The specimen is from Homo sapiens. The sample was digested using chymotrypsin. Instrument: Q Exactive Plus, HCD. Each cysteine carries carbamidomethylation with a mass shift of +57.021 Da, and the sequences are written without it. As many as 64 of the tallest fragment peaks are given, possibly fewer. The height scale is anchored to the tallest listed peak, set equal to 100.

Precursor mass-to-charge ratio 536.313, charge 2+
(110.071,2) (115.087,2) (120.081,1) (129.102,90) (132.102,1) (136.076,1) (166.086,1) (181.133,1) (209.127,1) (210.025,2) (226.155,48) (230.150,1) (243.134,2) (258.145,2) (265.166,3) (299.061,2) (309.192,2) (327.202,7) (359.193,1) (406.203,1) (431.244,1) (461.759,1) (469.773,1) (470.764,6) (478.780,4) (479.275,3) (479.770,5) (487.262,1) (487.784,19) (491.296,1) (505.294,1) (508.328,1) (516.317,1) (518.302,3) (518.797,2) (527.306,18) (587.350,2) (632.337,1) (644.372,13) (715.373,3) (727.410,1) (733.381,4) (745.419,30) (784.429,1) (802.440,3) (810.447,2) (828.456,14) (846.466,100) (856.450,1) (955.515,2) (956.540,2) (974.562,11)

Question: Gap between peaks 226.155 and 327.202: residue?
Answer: Between the peaks lies a gap of 101.047, matching threonine (T), for which the residue mass is 101.048.

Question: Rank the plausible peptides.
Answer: PKTTGARVEL - 0.99

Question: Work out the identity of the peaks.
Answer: 132.102 -> y1, 209.127 -> b2-NH3, 226.155 -> b2, 230.150 -> int(KT), 243.134 -> y2-H2O, 309.192 -> b3-H2O, 327.202 -> b3, 461.759 -> b9-H2O 2+, 470.764 -> b9 2+, 478.780 -> y9-H2O 2+, 479.275 -> y9-NH3 2+, 487.784 -> y9 2+, 516.317 -> y4, 527.306 -> prec-H2O 2+, 587.350 -> y5, 644.372 -> y6, 727.410 -> y7-H2O, 745.419 -> y7, 828.456 -> y8-H2O, 846.466 -> y8, 974.562 -> y9

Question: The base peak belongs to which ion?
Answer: The ion observed at m/z 846.466 is y8. It represents the last 8 residues (TTGARVEL), charge 1+.

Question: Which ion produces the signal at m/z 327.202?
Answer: Assignment for m/z 327.202: b3, i.e. the first 3 residues (PKT), charge 1+.